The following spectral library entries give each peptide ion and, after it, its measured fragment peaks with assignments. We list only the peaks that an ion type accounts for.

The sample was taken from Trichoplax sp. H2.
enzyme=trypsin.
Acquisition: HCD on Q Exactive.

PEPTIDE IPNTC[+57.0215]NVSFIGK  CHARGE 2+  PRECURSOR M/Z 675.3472
• {101.108, 6} imm. K
• {120.081, 48} imm. F
• {129.102, 70} y1-18
• {130.086, 23} y1-17
• {147.113, 47} y1
• {183.149, 29} a2
• {186.124, 21} y2-18
• {187.107, 9} y2-17
• {204.134, 100} y2
• {211.143, 11} b2
• {313.151, 11} int(PNT)
• {317.217, 23} y3
• {464.285, 6} y4
• {551.316, 25} y5
• {609.798, 23} y11-18(2+)
• {618.804, 75} y11(2+)
• {924.454, 21} y8
• {1016.447, 18} b9-17
• {1025.499, 28} y9
• {1139.538, 25} y10
Probability: 0.99

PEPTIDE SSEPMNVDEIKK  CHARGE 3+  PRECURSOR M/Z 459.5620
• {70.066, 56} imm. P
• {72.081, 74} imm. V
• {74.061, 3} y1(2+)
• {84.045, 30} imm. E-18
• {84.081, 34} imm. K-17
• {86.097, 100} imm. L/I
• {87.056, 13} imm. N
• {88.039, 7} imm. D
• {102.055, 52} imm. E
• {104.053, 15} imm. M
• {129.102, 69} y1-18
• {130.086, 18} y1-17
• {147.076, 30} a2
• {147.113, 33} y1
• {157.060, 18} b2-18
• {175.071, 14} b2
• {275.206, 7} y2
• {286.102, 7} b3-18
• {343.142, 8} int(PMN)
• {517.330, 6} y4
• {537.284, 7} y9(2+)
• {632.357, 6} y5
Probability: 0.99

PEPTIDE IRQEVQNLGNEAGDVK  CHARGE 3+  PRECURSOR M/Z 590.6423
• {129.102, 100} y1-18
• {130.086, 29} y1-17
• {147.113, 71} y1
• {244.093, 8} int(AGD)
• {246.181, 37} y2
• {377.713, 6} b6(2+)
• {418.229, 11} y4
• {489.266, 25} y5
• {491.279, 9} b8(2+)
• {499.296, 6} a4
• {527.291, 41} b4
• {626.360, 43} b5
• {678.331, 6} y13-17(2+)
• {732.349, 26} y7
• {754.427, 21} b6
• {789.371, 67} y8
• {868.462, 56} b7
• {1016.509, 8} y10
Probability: 0.99

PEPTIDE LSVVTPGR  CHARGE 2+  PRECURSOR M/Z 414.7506
• {60.045, 2} imm. S
• {70.066, 23} imm. P
• {72.081, 58} imm. V
• {74.061, 9} imm. T
• {86.097, 100} imm. L/I
• {157.108, 1} y1-18
• {158.092, 1} y1-17
• {159.113, 6} int(SV-28)
• {171.113, 1} int(TP-28)
• {171.149, 7} int(VV-28)
• {173.128, 14} a2
• {175.119, 9} y1
• {183.113, 3} b2-18
• {187.107, 2} int(SV)
• {199.107, 2} int(TP)
• {199.144, 4} int(VV)
• {201.123, 14} b2
• {207.113, 3} y4-17(2+)
• {282.180, 11} b3-18
• {300.192, 2} b3
• {312.166, 2} y3-17
• {329.191, 7} y3
• {430.241, 16} y4
• {529.309, 17} y5
• {628.376, 4} y6
• {715.404, 1} y7
Probability: 0.99

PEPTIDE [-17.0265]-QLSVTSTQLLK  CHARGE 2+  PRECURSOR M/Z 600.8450
• {84.081, 11} imm. K-17
• {86.097, 100} imm. L/I
• {101.072, 5} imm. Q
• {129.102, 19} y1-18
• {130.086, 11} y1-17
• {147.112, 23} y1
• {173.127, 6} int(LS-28)
• {197.128, 6} a2
• {201.122, 9} int(LS)
• {242.147, 9} int(QL)
• {260.196, 7} y2
• {312.155, 11} b3
• {393.215, 9} b4-18
• {430.230, 6} int(STQL)
• {689.420, 35} y6
• {790.466, 78} y7
Probability: 0.99

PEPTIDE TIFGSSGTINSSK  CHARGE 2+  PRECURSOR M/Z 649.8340
• {101.108, 2} imm. K
• {120.081, 24} imm. F
• {129.102, 69} y1-18
• {130.087, 10} y1-17
• {147.113, 18} y1
• {187.144, 100} a2
• {215.139, 36} b2
• {234.144, 3} y2
• {431.718, 3} y9-18(2+)
• {435.221, 4} y4
• {542.775, 2} y11(2+)
• {793.405, 7} y8
• {880.432, 9} y9
• {937.461, 18} y10
• {1084.527, 20} y11
Probability: 0.99